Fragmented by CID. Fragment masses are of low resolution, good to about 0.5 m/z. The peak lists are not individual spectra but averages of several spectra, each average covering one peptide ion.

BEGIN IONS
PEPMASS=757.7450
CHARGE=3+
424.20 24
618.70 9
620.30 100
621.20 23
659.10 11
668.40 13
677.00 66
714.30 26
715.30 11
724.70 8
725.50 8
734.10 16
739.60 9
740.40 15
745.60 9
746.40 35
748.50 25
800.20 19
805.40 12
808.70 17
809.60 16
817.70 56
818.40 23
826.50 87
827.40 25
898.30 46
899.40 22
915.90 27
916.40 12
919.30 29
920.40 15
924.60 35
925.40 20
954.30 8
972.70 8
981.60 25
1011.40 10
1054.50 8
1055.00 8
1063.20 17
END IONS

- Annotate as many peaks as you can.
  424.20 [y3], 620.30 [y5], 748.50 [y6], 805.40 [y7], 919.30 [y8], 808.70 [y15²⁺], 954.30 [b9], 1011.40 [b10], 677.00 [b13²⁺], 734.10 [b14²⁺], 826.50 [b16²⁺], 924.60 [b18²⁺], 981.60 [b19²⁺], 1063.20 [b20²⁺], 724.70 [b14-H2O²⁺], 817.70 [b16-H2O²⁺], 972.70 [b19-H2O²⁺], 621.20 [y5+i], 920.40 [y8+i]

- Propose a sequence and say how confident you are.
  RLTTIANALGNNINGQPVNYK
ID confidence: 0.99

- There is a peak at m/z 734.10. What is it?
  m/z 734.10 is labelled b14²⁺, which refers to the first 14 residues (RLTTIANALGNNIN), charge 2+.

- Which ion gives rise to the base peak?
  You are looking at y5 at m/z 620.30, which corresponds to the last 5 residues (PVNYK), charge 1+.

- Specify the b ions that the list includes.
  b9, b10, b13, b14, b16, b18, b19 and b20.